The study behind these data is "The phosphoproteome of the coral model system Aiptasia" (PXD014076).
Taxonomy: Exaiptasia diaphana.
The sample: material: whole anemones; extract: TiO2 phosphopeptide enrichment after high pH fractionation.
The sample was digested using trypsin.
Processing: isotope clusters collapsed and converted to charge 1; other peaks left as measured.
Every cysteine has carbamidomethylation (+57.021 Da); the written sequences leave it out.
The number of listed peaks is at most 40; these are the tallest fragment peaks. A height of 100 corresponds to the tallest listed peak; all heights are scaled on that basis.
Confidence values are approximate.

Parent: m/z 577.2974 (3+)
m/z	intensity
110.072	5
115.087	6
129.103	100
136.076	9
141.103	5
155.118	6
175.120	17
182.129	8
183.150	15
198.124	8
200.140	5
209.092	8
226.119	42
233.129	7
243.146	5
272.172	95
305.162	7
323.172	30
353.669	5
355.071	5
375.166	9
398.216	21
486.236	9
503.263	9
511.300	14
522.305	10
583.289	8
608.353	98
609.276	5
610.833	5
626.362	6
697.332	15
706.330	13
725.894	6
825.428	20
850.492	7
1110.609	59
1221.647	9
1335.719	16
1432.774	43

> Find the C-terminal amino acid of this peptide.
R = arginine.

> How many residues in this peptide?
Its length is 15 residues.

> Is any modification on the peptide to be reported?
Yes, report phosphorylation on S13.

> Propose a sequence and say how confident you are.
{"KAPPQPYNKPIGS(ph)PR": "99%"}

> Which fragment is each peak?
y1: 175.120
y2: 272.172
y5: 609.276
y6: 706.330
y6^2: 353.669
b2: 200.140
b5: 522.305
y4-H3PO4: 398.216
y5-H3PO4: 511.300
y6-H3PO4: 608.353
y8-H3PO4: 850.492
y10-H3PO4: 1110.609
y12-H3PO4: 1335.719
y13-H3PO4: 1432.774
b2-H2O: 182.129
int PQ-CO: 198.124
int PQ: 226.119
int NK: 243.146
int PPQ: 323.172
int PYN: 375.166
int PQPY: 486.236
int PYNK: 503.263
int PPQPY: 583.289
int PPQPYN: 697.332
imm(Y): 136.076

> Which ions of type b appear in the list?
b2 and b5.

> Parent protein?
Nuclear pore complex protein Nup153 (A0A913YFR3), residues 410 to 424.